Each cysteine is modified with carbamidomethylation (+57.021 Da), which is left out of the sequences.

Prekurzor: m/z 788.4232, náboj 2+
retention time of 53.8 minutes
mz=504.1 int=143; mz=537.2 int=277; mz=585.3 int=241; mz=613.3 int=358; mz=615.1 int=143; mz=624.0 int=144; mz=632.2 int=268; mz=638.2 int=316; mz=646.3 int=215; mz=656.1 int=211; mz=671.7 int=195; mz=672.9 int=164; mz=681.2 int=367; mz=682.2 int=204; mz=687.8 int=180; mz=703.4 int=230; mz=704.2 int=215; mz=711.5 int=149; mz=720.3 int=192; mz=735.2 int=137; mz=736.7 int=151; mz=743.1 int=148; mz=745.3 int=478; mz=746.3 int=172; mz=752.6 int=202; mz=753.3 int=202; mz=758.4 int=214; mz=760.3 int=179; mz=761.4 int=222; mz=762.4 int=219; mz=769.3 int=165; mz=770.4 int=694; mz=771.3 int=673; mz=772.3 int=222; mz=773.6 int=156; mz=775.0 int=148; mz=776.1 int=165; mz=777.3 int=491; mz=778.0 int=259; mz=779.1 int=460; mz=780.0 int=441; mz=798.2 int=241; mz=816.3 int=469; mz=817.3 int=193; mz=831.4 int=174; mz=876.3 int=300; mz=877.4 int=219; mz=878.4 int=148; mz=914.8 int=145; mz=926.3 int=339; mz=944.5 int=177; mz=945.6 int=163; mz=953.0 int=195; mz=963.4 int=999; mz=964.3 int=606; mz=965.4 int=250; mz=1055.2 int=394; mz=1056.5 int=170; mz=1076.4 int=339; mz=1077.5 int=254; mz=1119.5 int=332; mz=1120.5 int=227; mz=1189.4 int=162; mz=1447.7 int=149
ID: KEELIFALQEAER - very strong, 99%
Calculated monoisotopic mass: 1574.8304 Da
Precursor error: +0.9 ppm
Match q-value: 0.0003
Residues the ladder does not order: E2-L4, E10-R13
Fragment assignments: y8 (963.4), y8 isotope (964.3), y6 (745.3), y7 (816.3), precursor-H2O^2 (779.1), b5 (613.3), y9 (1076.4), y5 (632.2), y9 isotope (1077.5), a5 (585.3), y7 isotope (817.3), b6 (760.3), b8 (944.5), b7 (831.4), y6 isotope (746.3), y12 (1447.7), y4 (504.1)

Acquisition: Proteolysis was carried out with trypsin. For these spectra the fragmentation method was CID. MS2 resolution: low (0.5 m/z tolerance).